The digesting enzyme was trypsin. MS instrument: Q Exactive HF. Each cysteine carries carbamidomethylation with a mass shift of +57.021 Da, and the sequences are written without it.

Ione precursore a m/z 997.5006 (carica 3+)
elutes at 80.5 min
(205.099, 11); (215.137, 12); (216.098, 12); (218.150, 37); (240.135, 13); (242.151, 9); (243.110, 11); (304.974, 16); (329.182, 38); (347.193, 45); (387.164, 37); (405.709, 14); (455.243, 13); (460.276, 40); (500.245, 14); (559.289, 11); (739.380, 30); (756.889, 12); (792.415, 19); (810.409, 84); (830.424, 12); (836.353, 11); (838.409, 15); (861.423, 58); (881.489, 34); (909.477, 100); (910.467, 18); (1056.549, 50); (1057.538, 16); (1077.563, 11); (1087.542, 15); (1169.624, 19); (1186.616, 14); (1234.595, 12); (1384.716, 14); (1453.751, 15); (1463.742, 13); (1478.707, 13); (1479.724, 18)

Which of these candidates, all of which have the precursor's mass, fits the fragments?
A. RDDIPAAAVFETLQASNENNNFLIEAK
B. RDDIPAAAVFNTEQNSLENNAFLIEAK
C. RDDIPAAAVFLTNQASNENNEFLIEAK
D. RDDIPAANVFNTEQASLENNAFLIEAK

Choice C, RDDIPAAAVFLTNQASNENNEFLIEAK. Matched b and y ions by option: 12 for A, 11 for B, 17 for C and 6 for D.

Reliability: 0.99
Annotation: 215.137 [int. LT] | 216.098 [int. TN] | 218.150 [y2] | 240.135 [int. PAA] | 242.151 [int. AAV] | 243.110 [int. NQ] | 329.182 [y3-18] | 347.193 [y3] | 387.164 [b3] | 405.709 [b8(2+)] | 455.243 [b9(2+)] | 460.276 [y4] | 500.245 [b4] | 739.380 [b7] | 756.889 [b14(2+)] | 792.415 [b15(2+)] | 810.409 [b8] | 881.489 [a9] | 909.477 [b9] | 1056.549 [b10] | 1077.563 [y9] | 1169.624 [b11] | 1384.716 [b13] | 1478.707 [y13]